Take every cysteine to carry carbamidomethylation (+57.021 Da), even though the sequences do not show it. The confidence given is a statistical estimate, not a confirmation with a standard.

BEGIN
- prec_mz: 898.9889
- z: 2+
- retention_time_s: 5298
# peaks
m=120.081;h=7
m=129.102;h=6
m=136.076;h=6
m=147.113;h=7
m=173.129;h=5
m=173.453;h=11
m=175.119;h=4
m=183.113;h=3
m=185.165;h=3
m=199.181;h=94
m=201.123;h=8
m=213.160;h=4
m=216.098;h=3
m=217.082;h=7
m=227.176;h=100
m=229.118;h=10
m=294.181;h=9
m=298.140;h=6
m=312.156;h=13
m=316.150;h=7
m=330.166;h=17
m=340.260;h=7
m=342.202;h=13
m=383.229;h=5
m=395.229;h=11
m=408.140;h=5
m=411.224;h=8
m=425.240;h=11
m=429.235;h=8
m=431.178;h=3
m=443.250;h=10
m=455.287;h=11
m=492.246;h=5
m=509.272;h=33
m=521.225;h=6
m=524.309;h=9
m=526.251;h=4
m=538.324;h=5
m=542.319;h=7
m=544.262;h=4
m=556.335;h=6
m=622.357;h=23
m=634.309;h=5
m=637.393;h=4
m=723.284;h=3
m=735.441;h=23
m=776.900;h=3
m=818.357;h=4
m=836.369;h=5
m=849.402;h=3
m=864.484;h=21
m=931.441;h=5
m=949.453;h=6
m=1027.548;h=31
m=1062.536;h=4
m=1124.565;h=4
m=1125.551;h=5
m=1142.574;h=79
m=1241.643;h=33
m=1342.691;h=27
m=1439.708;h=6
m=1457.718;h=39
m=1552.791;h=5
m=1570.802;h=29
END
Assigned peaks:
147.113,y1 +K
294.181,y2 +F
395.229,y3 +T
509.272,y4 +N
622.357,y5 +L
735.441,y6 +L
864.484,y7 +E
1027.548,y8 +Y
1142.574,y9 +D
1241.643,y10 +V
1342.691,y11 +T
1457.718,y12 +D
1570.802,y13 +L
227.176,b2 +IL
340.260,b3 +L
455.287,b4 +D
556.335,b5 +T
1062.536,b9
129.102,y1-H2O
492.246,y4-NH3
1124.565,y9-H2O
1125.551,y9-NH3
1439.708,y12-H2O
1552.791,y13-H2O
776.900,y13-H2O²⁺
538.324,b5-H2O
637.393,b6-H2O
199.181,a2
173.129,internal TV-CO
183.113,internal TV-H2O
201.123,internal TV
216.098,internal NT
217.082,internal DT
229.118,internal LD
298.140,internal DTV-H2O
312.156,internal LDT-H2O
316.150,internal DTV
330.166,internal LDT
342.202,internal LLD
408.140,internal DYE
429.235,internal LDTV
431.178,internal DTVD
443.250,internal LLDT
521.225,internal DYEL
120.081,immonium F
136.076,immonium Y
Shortlist:
1. ILLDTVDYELLNTFK - very high
Modifications: none | Molecular formula: C84H133N17O26 | Precursor error: +1.4 ppm | Intensity explained: 88% | Bonds covered: 13 of 14 | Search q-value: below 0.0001 | Taxon: Sulfurospirillum multivorans | Order not fixed by the main ion series: none

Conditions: Species in the dataset: Sulfurospirillum multivorans and Sulfurospirillum cavolei NBRC 109482. Cells lysed by bead mill; crude extract run briefly into SDS gel, band excised, reduced, alkylated, trypsin digested, ZipTip desalted; nano-LC C18 90 min gradient, Orbitrap Fusion DDA with HCD. Sample details: material: cells; extract: crude extract, short SDS gel cleanup. Peptides were produced with trypsin as the protease. The measurements used Orbitrap Fusion as the mass spectrometer and HCD for fragmentation.